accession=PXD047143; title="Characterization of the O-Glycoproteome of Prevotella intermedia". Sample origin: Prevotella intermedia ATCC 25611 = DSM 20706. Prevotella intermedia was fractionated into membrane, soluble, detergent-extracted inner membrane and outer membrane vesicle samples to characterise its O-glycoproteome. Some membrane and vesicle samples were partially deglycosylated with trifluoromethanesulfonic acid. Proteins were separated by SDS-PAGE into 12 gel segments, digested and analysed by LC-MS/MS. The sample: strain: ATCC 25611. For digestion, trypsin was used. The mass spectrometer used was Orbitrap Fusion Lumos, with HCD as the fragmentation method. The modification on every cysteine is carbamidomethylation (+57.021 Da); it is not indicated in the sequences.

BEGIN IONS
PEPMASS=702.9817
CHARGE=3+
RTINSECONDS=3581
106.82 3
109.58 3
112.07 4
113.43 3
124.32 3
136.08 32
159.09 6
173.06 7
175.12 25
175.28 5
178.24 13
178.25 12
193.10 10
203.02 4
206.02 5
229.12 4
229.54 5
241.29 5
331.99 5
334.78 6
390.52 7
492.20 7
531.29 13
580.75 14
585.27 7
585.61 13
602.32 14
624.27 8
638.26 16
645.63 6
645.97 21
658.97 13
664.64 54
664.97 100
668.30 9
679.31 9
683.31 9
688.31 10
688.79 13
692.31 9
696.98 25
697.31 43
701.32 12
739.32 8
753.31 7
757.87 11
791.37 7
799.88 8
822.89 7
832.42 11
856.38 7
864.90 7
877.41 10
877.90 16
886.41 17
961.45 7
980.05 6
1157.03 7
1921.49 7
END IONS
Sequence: DGYEQIAALFEETAINER + a calcium ion in place of two protons (+37.947 Da) (site open)
Probability correct: 0.90
Identified fragments:
136.08,imm(Y)
173.06,b2
175.12,y1
531.29,y4
602.32,y5
645.63,y16^3+
664.64,y17^3+
664.97,y17^3+ iso1
692.31,y12-18^2+
696.98,precursor-18^3+
697.31,precursor-17^3+
701.32,y12^2+
757.87,y13^2+
832.42,y7
877.41,y15-18^2+
877.90,y15-17^2+
886.41,y15^2+
961.45,b9